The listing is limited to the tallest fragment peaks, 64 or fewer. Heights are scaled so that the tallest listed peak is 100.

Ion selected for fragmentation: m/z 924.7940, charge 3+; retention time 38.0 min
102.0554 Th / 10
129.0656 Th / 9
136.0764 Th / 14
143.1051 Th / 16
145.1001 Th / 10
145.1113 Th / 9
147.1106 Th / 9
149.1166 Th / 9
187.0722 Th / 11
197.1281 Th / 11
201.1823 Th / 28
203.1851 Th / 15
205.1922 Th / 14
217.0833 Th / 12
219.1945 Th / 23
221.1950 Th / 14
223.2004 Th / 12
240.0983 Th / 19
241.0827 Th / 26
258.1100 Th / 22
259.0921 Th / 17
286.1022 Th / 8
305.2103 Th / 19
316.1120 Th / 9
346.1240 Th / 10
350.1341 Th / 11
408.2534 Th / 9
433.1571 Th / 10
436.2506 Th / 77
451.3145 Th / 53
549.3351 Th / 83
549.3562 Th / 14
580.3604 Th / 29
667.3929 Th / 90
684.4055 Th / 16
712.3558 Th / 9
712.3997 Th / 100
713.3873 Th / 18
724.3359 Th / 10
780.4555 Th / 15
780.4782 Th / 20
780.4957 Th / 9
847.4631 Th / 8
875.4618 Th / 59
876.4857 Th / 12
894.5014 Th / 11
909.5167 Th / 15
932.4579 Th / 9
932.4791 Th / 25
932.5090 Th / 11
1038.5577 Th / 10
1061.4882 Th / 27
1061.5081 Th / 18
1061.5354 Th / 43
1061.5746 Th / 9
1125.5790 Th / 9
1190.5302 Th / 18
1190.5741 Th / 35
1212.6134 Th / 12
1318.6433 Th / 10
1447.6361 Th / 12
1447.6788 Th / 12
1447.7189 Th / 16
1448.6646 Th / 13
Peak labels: 451.3145 [y1 +K(+304.21)], 580.3604 [y2 +E], 667.3929 [y3 +S], 780.4782 [y4 +I], 909.5167 [y5 +E], 1038.5577 [y6 +E], 1125.5790 [y7 +S], 1212.6134 [y8 +S], 436.2506 [b1 +(+304.21)-M], 549.3351 [b2 +L], 712.3997 [b3 +Y], 875.4618 [b4 +Y], 932.4791 [b5 +G], 1061.5354 [b6 +E], 1190.5741 [b7 +E], 1318.6433 [b8 +Q], 1447.6788 [b9 +E], 408.2534 [a1], 684.4055 [a3], 847.4631 [a4], 187.0722 [int GE], 217.0833 [int SE], 240.0983 [int EQ-18], 241.0827 [int EE-18], 258.1100 [int EQ], 259.0921 [int EE], 316.1120 [int GEE], 346.1240 [int SEE], 350.1341 [int YGE], 433.1571 [int SSEE], 102.0554 [Imm-E], 136.0764 [Imm-Y], 305.2103 [whole tag]
Proposed peptide: (+304.21)-MLYYGEEQELSSEEISEK(+304.21), 99%
Elemental formula: C107[13C]14H190N26[15N]2O43S
Theoretical neutral mass: 2771.3673 Da
Precursor error: -2.6 ppm
Explained intensity: 68%
Protein: Laminin subunit alpha 4 (LAMA4, A0ABI7VX17)
Residues: 484-501
Species: Felis catus
Measured neutral mass: 2771.360 Da
Order not fixed by the main ion series: none

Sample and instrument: Derived from Felis catus. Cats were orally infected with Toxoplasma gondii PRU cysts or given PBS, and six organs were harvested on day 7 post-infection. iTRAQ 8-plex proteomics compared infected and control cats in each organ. Experimental condition: time: 7 days post-infection. Peptides were produced with trypsin as the protease. Spectra from TripleTOF 5600.